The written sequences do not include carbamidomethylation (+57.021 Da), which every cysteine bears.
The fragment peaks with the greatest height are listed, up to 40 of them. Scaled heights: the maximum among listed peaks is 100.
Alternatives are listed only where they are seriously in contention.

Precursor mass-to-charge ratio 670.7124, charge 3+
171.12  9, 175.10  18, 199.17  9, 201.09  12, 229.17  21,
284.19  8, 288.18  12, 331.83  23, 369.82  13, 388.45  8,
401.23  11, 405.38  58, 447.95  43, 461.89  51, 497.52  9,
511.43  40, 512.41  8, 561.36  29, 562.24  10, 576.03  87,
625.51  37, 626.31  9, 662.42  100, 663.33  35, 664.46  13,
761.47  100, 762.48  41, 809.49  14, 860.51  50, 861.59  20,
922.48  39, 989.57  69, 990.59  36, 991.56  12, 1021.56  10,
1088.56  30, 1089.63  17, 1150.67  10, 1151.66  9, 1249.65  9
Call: FPKLHDAIVEVVTCLLR, firm
PTMs: only the fixed ones
Elemental formula: C92H152N24O24S
Monoisotopic mass: 2009.1132 Da
Precursor error: +1.1 ppm
Intensity explained: 87%
Bond coverage: 11 of 16
From protein: Dynamin-1-like protein (DNM1L, O00429)
Peak assignments:
175.10: y1
201.09: y3++
288.18: y2
331.83: y5++
369.82: b6++
401.23: y3
405.38: b7++
461.89: b8++
511.43: b9++
561.36: y4
562.24: y4 isotope
576.03: b10++
625.51: b11++
662.42: y5
663.33: y5 isotope
761.47: y6
762.48: y6 isotope
809.49: b7
860.51: y7
861.59: y7 isotope
922.48: b8
989.57: y8
990.59: y8 isotope
1021.56: b9
1088.56: y9
1089.63: y9 isotope
1150.67: b10
1151.66: b10 isotope
1249.65: b11

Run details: In terms of species, the sample is from Homo sapiens. Sample details: material: purified recombinant Drp1 protein; extract: in-gel trypsin digest. Data acquired on Orbitrap Fusion. Fragments were measured at unit resolution, so match them within 0.5 m/z.